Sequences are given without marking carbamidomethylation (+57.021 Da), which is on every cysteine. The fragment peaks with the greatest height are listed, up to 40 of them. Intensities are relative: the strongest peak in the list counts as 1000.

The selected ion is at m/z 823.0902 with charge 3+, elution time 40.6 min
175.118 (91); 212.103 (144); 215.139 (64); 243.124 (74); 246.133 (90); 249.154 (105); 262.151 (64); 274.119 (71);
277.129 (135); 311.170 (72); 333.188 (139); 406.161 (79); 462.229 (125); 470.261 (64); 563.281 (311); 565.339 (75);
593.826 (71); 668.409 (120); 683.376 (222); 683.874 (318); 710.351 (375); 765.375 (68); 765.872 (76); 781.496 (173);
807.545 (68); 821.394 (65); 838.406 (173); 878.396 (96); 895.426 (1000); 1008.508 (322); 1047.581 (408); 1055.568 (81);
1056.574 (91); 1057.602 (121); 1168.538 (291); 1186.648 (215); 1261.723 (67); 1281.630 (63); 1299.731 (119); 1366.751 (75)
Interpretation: AKINQIIFEELCLGQFTEASR, high
Molecular formula: C109H175N29O34S
Theoretical neutral mass: 2466.2577 Da
Error: -3.6 ppm
Matched intensity: 63%
Cleavages seen: 14 of 20
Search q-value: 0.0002
Precursor neutral mass: 2466.249 Da
Fragment annotation:
175.118 y1+
262.151 y2+
333.188 y3+
462.229 y4+
563.281 y5+
710.351 y6+
838.406 y7+
895.426 y8+
1008.508 y9+
1168.538 y10+
1281.630 y11+
668.409 b6+
781.496 b7+
1057.602 b9+
1186.648 b10+
593.826 b10++
1299.731 b11+
878.396 y8-NH3+
274.119 int LC
406.161 int FEE

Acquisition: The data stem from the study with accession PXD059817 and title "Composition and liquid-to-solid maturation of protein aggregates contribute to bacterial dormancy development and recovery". Organism(s): Escherichia coli. The study examines how protein aggregation, especially of energy-related proteins, drives ATP depletion and dormancy in Escherichia coli, and how aggregates mature from liquid-like condensates to solid aggregates during the transition from persister to viable-but-nonculturable state. Insoluble protein aggregates were isolated from cultures and analysed by proteomics; only one run is deposited. Experimental condition: material: cells; extract: insoluble protein aggregates (detergent-washed pellet). Digestion enzyme: trypsin. Which instrument? Q Exactive HF.